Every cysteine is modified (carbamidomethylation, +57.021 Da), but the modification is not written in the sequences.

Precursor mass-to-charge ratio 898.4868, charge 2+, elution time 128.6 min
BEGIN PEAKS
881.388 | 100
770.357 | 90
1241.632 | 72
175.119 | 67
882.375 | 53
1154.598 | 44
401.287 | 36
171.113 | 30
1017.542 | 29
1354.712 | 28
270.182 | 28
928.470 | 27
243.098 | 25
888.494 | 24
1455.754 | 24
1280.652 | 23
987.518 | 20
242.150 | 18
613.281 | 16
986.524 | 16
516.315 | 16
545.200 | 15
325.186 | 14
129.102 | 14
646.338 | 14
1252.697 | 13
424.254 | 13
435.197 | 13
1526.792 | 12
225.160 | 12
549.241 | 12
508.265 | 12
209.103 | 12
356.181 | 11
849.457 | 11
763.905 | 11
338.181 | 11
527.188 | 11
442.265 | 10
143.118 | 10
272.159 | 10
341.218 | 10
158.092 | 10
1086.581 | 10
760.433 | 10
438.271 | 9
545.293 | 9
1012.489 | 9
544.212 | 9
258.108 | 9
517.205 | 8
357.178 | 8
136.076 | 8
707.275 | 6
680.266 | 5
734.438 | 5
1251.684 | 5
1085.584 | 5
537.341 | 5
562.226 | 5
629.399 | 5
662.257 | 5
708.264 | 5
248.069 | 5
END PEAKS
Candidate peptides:
  VAVATLSHEQMIDLLR [secure]
Modifications: none
Error: -4.0 ppm
Share of listed intensity explained: 47%
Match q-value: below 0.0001
Source protein: Signal-induced proliferation-associated 1-like protein 1 (Sipa1l1, Q8C0T5)
Residues: 1000-1015
Species: Mus musculus
Neutral mass: 1794.959 Da
Residues whose order the peaks leave open: V1-A2
Ion assignments:
143.118 a2
158.092 y1-NH3
171.113 b2
175.119 y1
242.150 internal-AVA
258.108 internal-EQ
270.182 b3
272.159 internal-VAT
338.181 internal-LSH
341.218 b4
401.287 y3
424.254 b5-H2O
442.265 b5
516.315 y4
537.341 b6-H2O
629.399 y5
760.433 y6
763.905 y13++
888.494 y7
1017.542 y8
1154.598 y9
1241.632 y10
1280.652 b12
1354.712 y11
1455.754 y12
1526.792 y13

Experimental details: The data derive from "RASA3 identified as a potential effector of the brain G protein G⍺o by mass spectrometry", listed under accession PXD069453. Taxon: Mus musculus. Sample conditions: material: whole brain lysate immunoprecipitate; treatment: anti-Gαo IP, GTPγS; dose: 100 µM nucleotide; extract: gel plug in-gel tryptic digest. For digestion, trypsin was used. Mass spectrometer used: Q Exactive Plus.